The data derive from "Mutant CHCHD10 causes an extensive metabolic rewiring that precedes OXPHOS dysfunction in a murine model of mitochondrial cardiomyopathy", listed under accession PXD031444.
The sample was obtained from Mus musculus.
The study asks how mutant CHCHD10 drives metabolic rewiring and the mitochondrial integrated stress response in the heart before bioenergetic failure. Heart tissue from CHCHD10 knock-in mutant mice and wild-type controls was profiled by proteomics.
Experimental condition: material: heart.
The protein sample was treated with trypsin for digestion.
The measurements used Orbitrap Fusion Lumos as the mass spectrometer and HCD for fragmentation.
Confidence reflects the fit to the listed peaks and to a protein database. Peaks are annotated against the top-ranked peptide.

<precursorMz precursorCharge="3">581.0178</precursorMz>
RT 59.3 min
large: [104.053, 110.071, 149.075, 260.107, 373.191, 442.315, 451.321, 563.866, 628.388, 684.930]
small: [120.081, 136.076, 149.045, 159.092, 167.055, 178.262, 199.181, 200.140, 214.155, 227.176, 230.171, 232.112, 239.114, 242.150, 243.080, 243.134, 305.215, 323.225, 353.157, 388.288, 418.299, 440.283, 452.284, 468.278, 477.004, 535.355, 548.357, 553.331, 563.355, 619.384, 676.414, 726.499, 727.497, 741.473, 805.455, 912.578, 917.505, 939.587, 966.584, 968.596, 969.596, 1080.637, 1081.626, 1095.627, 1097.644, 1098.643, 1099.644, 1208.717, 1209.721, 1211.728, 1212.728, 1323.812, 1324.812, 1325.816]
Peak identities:
y1+: 451.321
y2++: 442.315
y3++: 535.355
y4++: 563.866
y5++: 628.388
y6++: 684.930
y7++: 741.473
b2+: 260.107
b3+: 373.191
y5-H2O++: 619.384
y6-NH3++: 676.414
b2-NH3+: 243.080
a2+: 232.112
int(IL-CO): 199.181
int(QI-CO): 214.155
int(IL): 227.176
int(QI): 242.150
int(LE): 243.134
int(EGWK(tmtpro)): 805.455
Imm-M: 104.053
Imm-W: 159.092
tag ion: 305.215
First choice: MQILEGWK(tmtpro)K(tmtpro) (99%)
Modified residues: a TMTpro tag on K8 and a TMTpro tag on K9 | Elemental formula: C68[13C]14H135N15[15N]4O19S | Calculated mass: 1740.0253 Da | Mass error: +3.6 ppm | Cleavages seen: 7 of 8 | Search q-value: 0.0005 | Protein match: NAD(P)H dehydrogenase [quinone] 1 (Nqo1, Q64669) | Location: 202-210 | Organism: Mus musculus